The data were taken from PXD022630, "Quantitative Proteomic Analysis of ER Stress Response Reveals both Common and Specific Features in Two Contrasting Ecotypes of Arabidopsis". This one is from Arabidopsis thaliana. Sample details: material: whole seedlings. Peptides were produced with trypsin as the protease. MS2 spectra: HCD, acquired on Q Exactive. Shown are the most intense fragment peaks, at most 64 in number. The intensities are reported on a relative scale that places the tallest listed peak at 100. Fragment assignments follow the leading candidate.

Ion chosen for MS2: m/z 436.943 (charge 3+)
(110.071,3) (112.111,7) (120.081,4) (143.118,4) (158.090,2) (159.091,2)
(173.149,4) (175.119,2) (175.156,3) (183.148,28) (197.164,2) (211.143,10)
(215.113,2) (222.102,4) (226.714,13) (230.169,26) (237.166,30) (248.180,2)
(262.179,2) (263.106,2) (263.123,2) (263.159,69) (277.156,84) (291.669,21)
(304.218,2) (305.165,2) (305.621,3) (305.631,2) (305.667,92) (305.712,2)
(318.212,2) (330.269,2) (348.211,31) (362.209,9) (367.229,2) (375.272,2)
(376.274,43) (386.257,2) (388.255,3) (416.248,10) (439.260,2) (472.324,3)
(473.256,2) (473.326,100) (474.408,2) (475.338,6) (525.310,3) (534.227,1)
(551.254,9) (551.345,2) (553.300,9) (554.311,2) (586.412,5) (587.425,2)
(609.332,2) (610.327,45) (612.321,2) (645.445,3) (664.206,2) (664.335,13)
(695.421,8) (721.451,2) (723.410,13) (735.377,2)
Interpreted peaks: 376.274: y1 +K[+229.1629], 473.326: y2 +P, 237.166: y2^2, 586.412: y3 +L, 416.248: b1 +[+229.1629]-W, 553.300: b2 +H, 277.156: b2^2, 610.327: b3 +G, 305.667: b3^2, 723.410: b4 +L, 362.209: b4^2, 388.255: a1, 525.310: a2, 695.421: a4, 183.148: internal LP-28, 211.143: internal LP, 110.071: imm. H, 159.091: imm. W, 230.169: cleaved tag, 554.311: b2+i, 587.425: y3+i
Assignment: [+229.1629]-WHGLLPK[+229.1629]
ID confidence: confident
Share of listed intensity explained: 68% | Bonds covered: 6 of 6 | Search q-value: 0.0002 | Measured neutral mass: 1307.807 Da | Order not shown by the fragments: none